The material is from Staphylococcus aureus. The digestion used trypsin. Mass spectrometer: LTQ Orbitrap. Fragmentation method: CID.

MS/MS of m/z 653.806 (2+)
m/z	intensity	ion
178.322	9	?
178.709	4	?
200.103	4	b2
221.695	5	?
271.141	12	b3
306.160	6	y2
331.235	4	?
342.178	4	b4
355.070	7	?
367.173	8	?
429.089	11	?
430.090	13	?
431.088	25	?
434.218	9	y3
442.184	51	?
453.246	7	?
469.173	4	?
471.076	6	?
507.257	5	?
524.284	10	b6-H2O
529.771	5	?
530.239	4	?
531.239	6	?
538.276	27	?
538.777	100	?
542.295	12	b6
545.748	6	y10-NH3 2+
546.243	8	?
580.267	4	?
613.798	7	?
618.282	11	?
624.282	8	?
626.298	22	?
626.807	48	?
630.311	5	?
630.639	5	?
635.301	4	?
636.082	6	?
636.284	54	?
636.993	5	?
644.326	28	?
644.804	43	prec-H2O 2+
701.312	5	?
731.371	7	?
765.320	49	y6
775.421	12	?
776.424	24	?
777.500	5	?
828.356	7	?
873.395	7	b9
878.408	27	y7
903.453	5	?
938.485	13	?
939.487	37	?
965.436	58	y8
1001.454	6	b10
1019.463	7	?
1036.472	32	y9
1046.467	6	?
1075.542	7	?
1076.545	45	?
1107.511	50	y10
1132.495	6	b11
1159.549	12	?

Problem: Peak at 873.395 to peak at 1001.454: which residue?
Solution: The gap is 128.059, which matches glutamine (Q), residue mass 128.059.

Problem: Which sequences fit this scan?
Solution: {"AQAASLDSEQMR": "very high, 99%"}

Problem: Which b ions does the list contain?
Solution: b2, b3, b4, b6, b9, b10 and b11.

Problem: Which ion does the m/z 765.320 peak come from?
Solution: m/z 765.320 represents y6, namely the last 6 residues (DSEQMR), charge 1+.

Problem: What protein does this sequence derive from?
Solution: 2-oxoglutarate dehydrogenase E1 component (odhA, P0C601), residues 761 to 772 (not unique: other genes encoding it, 3).

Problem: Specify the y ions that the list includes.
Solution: y2, y3, y6, y7, y8, y9 and y10.